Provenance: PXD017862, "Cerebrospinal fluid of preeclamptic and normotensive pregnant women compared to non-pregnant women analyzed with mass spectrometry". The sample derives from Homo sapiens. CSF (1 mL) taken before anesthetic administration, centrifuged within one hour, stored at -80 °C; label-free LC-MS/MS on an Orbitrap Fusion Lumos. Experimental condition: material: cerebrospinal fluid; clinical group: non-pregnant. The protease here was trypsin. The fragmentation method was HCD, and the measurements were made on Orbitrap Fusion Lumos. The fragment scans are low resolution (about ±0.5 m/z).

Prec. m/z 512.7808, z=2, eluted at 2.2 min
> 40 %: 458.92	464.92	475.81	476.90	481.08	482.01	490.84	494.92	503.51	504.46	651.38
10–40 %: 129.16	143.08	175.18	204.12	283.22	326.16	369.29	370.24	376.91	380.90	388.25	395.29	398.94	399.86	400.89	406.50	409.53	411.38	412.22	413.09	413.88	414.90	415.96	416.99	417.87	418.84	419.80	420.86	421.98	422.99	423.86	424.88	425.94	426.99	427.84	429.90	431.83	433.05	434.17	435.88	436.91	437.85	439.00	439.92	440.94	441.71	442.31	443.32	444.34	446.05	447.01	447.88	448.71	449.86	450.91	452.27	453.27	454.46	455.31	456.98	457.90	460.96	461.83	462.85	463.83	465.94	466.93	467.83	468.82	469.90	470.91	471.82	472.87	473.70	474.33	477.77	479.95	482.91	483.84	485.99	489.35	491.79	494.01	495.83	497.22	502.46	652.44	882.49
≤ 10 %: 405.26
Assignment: AAGSSPGKPPR 99%
Elemental formula: C43H73N15O14
Theoretical neutral mass: 1023.5461 Da
Error: +0.9 ppm
Intensity explained: 11%
Backbone bonds with an ion: 5 of 10
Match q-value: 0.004
Protein's organism: Homo sapiens
Neutral mass: 1023.547 Da
Termini: one end was not made by the enzyme
Annotated peaks:
175.18: y1 +R
369.29: y3 +PP
497.22: y4 +K
651.38: y6 +PG
882.49: y9 +GSS
143.08: b2 +AA
503.51: precursor-H2O 2+
652.44: y6 M+1